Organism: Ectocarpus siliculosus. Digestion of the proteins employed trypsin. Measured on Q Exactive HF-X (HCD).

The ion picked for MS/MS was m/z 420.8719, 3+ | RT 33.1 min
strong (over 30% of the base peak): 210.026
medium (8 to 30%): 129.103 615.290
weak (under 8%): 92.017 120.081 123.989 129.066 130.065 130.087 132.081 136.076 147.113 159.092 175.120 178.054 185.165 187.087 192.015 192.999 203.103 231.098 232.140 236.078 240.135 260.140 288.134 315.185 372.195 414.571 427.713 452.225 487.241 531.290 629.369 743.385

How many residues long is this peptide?
The peptide has 10 residues.

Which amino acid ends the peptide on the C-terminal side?
R, arginine.

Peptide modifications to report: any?
No, none.

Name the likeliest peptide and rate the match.
* TWTEKYGYGR (prob. 99%)

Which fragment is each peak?
175.120 -> y1 +R; 232.140 -> y2 +G; 452.225 -> y4 +GY; 615.290 -> y5 +Y; 743.385 -> y6 +K; 372.195 -> y6(2+); 487.241 -> y8(2+) +TE; 288.134 -> b2 +TW; 427.713 -> y7-H2O(2+); 260.140 -> a2; 136.076 -> imm. Y; 159.092 -> imm. W